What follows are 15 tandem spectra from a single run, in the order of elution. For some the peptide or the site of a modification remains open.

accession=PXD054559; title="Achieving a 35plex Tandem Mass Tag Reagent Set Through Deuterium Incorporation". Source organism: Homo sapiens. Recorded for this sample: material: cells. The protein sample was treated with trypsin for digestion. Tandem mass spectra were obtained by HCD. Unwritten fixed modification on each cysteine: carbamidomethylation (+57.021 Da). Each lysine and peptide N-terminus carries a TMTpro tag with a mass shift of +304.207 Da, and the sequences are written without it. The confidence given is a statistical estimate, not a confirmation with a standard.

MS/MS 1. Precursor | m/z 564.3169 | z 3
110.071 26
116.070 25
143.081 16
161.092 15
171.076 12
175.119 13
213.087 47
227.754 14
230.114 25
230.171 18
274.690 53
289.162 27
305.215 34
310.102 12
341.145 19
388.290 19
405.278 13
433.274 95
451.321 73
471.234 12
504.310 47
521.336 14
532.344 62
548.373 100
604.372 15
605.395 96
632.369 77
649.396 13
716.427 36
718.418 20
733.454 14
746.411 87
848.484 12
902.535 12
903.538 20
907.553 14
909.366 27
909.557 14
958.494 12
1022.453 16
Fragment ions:
PD internal 213.087
y(2)++ 274.690
whole tag 305.215
PDQ internal 341.145
a(1) 405.278
b(1) 433.274
y(1) 451.321
b(2) 504.310
y(2) 548.373
a(3) 604.372
y(3) 605.395
b(3) 632.369
y(4)-NH3 716.427
a(4) 718.418
y(4) 733.454
b(4) 746.411
y(5) 848.484
b(6) 958.494
Leading candidate: QAQNPDQGPK
Confidence: very high

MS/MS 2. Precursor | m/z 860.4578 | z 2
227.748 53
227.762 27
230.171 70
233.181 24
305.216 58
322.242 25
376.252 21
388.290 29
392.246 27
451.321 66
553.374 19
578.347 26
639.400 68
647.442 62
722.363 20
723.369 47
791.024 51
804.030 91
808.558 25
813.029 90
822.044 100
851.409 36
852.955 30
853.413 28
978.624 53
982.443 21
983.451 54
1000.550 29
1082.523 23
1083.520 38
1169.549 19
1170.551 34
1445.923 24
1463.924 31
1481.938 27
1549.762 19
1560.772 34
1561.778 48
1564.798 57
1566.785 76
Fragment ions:
whole tag 305.216
b(1) 392.246
y(1) 451.321
y(3) 639.400
b(4) 722.363
b(5) 851.409
b(6) 982.443
Leading candidate: SSQDEMVSTK
Confidence: high

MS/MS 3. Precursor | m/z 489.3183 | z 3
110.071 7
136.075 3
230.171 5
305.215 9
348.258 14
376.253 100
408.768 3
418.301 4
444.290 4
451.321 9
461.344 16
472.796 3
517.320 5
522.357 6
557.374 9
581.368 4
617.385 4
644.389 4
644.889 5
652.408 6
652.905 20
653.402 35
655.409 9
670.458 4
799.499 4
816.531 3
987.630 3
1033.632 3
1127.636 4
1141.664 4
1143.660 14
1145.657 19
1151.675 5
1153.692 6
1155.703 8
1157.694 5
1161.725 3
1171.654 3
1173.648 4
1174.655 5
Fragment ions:
whole tag 305.215
b(4)++ 408.768
y(1) 451.321
b(5)++ 472.796
y(2) 522.357
b(2)-NH3 557.374
b(3)-NH3 670.458
b(4)-NH3 799.499
b(4) 816.531
Leading candidate: RLIEQAK
Confidence: moderate
Runners-up: RLLEQAK [very low]
I/L variants: identical fragment masses.

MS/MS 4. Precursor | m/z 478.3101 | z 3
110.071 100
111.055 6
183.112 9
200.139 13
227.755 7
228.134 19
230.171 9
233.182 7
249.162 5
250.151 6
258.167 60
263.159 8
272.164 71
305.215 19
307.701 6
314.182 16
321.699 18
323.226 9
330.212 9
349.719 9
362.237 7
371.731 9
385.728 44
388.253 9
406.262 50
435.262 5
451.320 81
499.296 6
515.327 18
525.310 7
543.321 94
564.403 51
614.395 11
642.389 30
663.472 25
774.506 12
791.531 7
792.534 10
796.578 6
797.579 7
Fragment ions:
H immonium 110.071
VQ-CO internal 200.139
VQ internal 228.134
b(2)-H2O++ 263.159
b(2)++ 272.164
whole tag 305.215
b(3)++ 321.699
b(4)++ 385.728
b(1) 406.262
b(5)++ 435.262
y(1) 451.320
a(2) 515.327
b(2)-H2O 525.310
b(2) 543.321
y(2) 564.403
a(3) 614.395
b(3) 642.389
y(3) 663.472
y(4)-NH3 774.506
y(4) 791.531
Leading candidate: THVQVIK
Confidence: very high

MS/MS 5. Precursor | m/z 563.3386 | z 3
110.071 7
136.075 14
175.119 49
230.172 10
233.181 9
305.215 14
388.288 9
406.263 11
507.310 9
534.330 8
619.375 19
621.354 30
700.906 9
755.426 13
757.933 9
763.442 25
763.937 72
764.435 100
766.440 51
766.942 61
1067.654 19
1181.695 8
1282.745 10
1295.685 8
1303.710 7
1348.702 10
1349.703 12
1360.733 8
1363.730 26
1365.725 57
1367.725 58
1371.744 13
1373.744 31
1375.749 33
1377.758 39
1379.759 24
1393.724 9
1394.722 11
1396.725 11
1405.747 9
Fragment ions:
Y immonium 136.075
y(1) 175.119
whole tag 305.215
b(1) 406.263
b(2) 507.310
y(6)++ 534.330
b(6)++ 619.375
b(3) 621.354
b(7)++ 700.906
y(6) 1067.654
y(7) 1181.695
y(8) 1282.745
Leading candidate: TTNPSKYIR
Confidence: very high

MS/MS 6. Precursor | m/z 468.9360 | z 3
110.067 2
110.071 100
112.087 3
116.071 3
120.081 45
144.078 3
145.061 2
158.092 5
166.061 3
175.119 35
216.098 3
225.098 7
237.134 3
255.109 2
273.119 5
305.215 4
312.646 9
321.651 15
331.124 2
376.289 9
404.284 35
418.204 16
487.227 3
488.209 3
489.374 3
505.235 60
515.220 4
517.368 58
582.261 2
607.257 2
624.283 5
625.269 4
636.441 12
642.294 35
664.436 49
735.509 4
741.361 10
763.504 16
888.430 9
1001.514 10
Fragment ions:
H immonium 110.071
R-NH3 immonium 112.087
F immonium 120.081
SG internal 145.061
y(1)-NH3 158.092
y(1) 175.119
SGA internal 216.098
HS internal 225.098
VH internal 237.134
y(2)-NH3 273.119
whole tag 305.215
y(6)-H2O++ 312.646
y(6)++ 321.651
SGAD internal 331.124
a(1) 376.289
b(1) 404.284
y(4) 418.204
y(5)-H2O 487.227
y(5)-NH3 488.209
a(2) 489.374
y(5) 505.235
b(2) 517.368
y(6)-H2O 624.283
y(6)-NH3 625.269
a(3) 636.441
y(6) 642.294
b(3) 664.436
a(4) 735.509
y(7) 741.361
b(4) 763.504
y(8) 888.430
y(9) 1001.514
Leading candidate: VLFVHSGADR
Confidence: very high

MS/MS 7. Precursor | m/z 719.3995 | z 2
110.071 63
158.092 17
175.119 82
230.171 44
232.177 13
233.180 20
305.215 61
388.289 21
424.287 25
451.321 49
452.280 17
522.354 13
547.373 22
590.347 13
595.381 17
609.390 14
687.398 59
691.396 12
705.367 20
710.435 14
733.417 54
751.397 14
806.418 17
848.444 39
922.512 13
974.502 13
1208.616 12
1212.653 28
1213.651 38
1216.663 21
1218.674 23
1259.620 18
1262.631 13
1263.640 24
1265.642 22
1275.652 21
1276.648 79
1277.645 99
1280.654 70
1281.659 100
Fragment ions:
y(1)-NH3 158.092
y(1) 175.119
whole tag 305.215
b(3) 590.347
b(4) 705.367
y(7) 733.417
b(5) 806.418
y(8) 848.444
b(7)-H2O 974.502
Leading candidate: GLDDTVSIASR
Confidence: high

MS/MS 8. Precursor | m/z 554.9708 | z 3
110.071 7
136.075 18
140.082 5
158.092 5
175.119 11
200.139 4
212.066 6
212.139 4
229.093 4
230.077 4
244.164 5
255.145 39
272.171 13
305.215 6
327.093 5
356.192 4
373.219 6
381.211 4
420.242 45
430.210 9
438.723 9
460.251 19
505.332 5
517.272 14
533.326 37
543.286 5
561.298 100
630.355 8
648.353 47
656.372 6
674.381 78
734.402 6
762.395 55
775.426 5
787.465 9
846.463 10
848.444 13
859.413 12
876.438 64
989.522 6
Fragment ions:
y(1)-NH3 158.092
y(1) 175.119
NN internal 229.093
DN internal 230.077
y(2)-NH3 255.145
y(2) 272.171
whole tag 305.215
y(3)-NH3 356.192
y(3) 373.219
b(1) 420.242
y(4) 460.251
a(2) 505.332
b(2) 533.326
y(5)-H2O 543.286
y(5) 561.298
b(3) 648.353
y(6)-H2O 656.372
y(6) 674.381
a(4) 734.402
b(4) 762.395
y(7) 787.465
a(5) 848.444
b(5)-NH3 859.413
b(5) 876.438
b(6) 989.522
Leading candidate: DIDNNLITSTPR
Confidence: very high

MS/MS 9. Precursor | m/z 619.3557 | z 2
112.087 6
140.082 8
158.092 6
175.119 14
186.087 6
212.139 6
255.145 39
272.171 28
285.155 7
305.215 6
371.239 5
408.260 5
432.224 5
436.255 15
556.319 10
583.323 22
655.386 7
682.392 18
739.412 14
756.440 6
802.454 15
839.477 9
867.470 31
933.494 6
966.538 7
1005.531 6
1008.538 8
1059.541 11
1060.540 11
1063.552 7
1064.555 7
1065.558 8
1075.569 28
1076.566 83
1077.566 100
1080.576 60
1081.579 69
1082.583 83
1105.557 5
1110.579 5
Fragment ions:
R-NH3 immonium 112.087
y(1)-NH3 158.092
y(1) 175.119
y(2)-NH3 255.145
y(2) 272.171
VGQ internal 285.155
whole tag 305.215
y(3) 371.239
a(1) 408.260
FVGQ internal 432.224
b(1) 436.255
y(5) 556.319
b(2) 583.323
y(6) 655.386
b(3) 682.392
b(4) 739.412
y(7) 802.454
a(5) 839.477
b(5) 867.470
b(6) 966.538
Leading candidate: MFVGQVPR
Confidence: very high

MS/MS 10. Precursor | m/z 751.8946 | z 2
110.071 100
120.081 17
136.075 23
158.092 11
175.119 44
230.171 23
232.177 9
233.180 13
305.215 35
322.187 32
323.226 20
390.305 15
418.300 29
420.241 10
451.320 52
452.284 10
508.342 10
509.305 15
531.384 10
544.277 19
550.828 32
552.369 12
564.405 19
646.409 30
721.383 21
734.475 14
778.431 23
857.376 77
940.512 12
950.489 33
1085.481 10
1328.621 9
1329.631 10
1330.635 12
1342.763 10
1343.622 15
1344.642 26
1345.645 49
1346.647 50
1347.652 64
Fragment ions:
F immonium 120.081
Y immonium 136.075
y(1)-NH3 158.092
y(1) 175.119
whole tag 305.215
y(2) 322.187
a(1) 390.305
b(1) 418.300
b(2) 531.384
b(3) 646.409
y(6) 857.376
y(8) 1085.481
Leading candidate: IIDYNEEFR
Confidence: very high

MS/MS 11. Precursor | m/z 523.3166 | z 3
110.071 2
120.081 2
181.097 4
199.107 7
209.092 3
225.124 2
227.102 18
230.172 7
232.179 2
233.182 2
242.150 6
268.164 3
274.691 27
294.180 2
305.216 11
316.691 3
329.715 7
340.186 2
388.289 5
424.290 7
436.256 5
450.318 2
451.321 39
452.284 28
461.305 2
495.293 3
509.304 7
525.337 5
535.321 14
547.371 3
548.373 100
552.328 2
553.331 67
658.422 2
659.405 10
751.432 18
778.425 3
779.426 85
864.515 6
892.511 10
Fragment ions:
F immonium 120.081
TP-H2O internal 181.097
TP internal 199.107
PE-H2O internal 209.092
PE internal 227.102
LQ internal 242.150
y(2)++ 274.691
whole tag 305.216
PEL internal 340.186
a(1) 424.290
y(1) 451.321
b(1) 452.284
a(2) 525.337
b(2)-H2O 535.321
y(2) 548.373
b(2) 553.331
y(3)-H2O 658.422
y(3)-NH3 659.405
a(4) 751.432
b(4) 779.426
a(5) 864.515
b(5) 892.511
Leading candidate: FTPELQPK
Confidence: very high

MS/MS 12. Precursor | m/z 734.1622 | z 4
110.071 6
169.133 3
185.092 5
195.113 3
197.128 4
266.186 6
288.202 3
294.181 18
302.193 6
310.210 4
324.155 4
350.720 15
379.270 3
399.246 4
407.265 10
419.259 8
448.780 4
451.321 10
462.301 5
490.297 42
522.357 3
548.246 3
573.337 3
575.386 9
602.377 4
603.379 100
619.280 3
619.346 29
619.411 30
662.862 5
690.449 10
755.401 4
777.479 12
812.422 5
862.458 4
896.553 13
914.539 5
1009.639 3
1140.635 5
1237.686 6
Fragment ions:
H immonium 110.071
PV-CO internal 169.133
SP internal 185.092
PP internal 195.113
PV internal 197.128
PPV internal 294.181
y(3)++ 310.210
PPE internal 324.155
LPPV internal 407.265
b(1) 419.259
y(1) 451.321
a(2) 462.301
b(2) 490.297
y(2) 522.357
PPEHS internal 548.246
a(3) 575.386
b(3) 603.379
PPEHSA internal 619.280
y(9)++ 619.346
y(3) 619.411
y(10)++ 662.862
y(4) 690.449
y(12)++ 755.401
y(5) 777.479
y(13)++ 812.422
b(6) 896.553
y(6) 914.539
b(7) 1009.639
y(8) 1140.635
y(9) 1237.686
Leading candidate: NALPPVLTTVNGQSPPEHSAPAK
Confidence: very high

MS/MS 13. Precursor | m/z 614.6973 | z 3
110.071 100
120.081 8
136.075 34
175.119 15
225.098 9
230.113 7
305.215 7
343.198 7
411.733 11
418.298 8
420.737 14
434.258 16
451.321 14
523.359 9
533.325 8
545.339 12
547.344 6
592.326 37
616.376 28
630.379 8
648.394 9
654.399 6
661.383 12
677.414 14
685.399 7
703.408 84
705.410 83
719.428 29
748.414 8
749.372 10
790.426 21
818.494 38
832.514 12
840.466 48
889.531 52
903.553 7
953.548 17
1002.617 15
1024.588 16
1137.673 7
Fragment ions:
H immonium 110.071
y(1) 175.119
HS internal 225.098
SAA internal 230.113
whole tag 305.215
SAAL internal 343.198
y(8)-H2O++ 411.733
y(8)++ 420.737
b(1) 434.258
y(5) 545.339
b(3) 592.326
y(6) 616.376
y(13)++ 654.399
a(4) 677.414
y(7)-H2O 685.399
y(7) 703.408
b(4) 705.410
b(5) 818.494
y(8) 840.466
b(6) 889.531
y(9) 953.548
b(7) 1002.617
y(10) 1024.588
y(11) 1137.673
Leading candidate: ETGLLALHSAALVSR
Confidence: very high

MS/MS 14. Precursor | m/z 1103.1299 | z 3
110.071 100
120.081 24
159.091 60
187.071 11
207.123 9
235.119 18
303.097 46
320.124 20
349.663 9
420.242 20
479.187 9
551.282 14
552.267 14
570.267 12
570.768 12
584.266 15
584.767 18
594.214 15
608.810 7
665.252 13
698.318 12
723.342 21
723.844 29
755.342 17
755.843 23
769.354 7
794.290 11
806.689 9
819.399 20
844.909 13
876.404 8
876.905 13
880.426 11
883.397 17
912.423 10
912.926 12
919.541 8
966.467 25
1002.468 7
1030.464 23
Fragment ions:
H immonium 110.071
F immonium 120.081
W immonium 159.091
DA internal 187.071
PH-CO internal 207.123
PH internal 235.119
y(2) 320.124
b(1) 420.242
PHED internal 479.187
b(2) 551.282
b(7)++ 584.266
b(7)++ isotope 584.767
PHEDD internal 594.214
PHEDDA internal 665.252
b(3) 698.318
b(10)++ 755.342
b(10)++ isotope 755.843
b(4) 769.354
b(5)-CH4SO 819.399
b(12)++ 876.404
b(12)++ isotope 876.905
b(5) 883.397
b(6)-CH4SO 966.467
a(6) 1002.468
b(6) 1030.464
Leading candidate: DMM(ox)ANFHLNDLEAPHEDDAEGEGEWD
Confidence: high

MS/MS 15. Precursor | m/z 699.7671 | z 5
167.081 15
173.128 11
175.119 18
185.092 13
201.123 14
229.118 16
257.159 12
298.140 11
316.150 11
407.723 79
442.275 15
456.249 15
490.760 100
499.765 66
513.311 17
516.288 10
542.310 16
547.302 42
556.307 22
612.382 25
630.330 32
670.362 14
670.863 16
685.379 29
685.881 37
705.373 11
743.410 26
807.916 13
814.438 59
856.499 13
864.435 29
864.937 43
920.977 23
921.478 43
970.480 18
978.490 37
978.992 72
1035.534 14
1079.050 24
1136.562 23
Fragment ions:
PS-H2O internal 167.081
SI-CO internal 173.128
y(1) 175.119
PS internal 185.092
SI internal 201.123
LD internal 229.118
b(2)++ 257.159
LDS-H2O internal 298.140
LDS internal 316.150
b(5)++ 407.723
b(1) 442.275
b(6)++ 456.249
b(7)-H2O++ 490.760
b(7)++ 499.765
b(2) 513.311
y(4) 516.288
b(8)-H2O++ 547.302
b(8)++ 556.307
b(3) 612.382
y(5) 630.330
b(10)++ 670.362
b(10)++ isotope 670.863
y(11)++ 685.379
y(11)++ isotope 685.881
y(6) 743.410
b(5) 814.438
y(7) 856.499
y(14)++ 864.435
y(14)++ isotope 864.937
y(15)++ 920.977
y(15)++ isotope 921.478
y(16)++ 978.490
y(16)++ isotope 978.992
Leading candidate: HAVSDPSILDSLDLNEDEREVLINNINR
Confidence: very high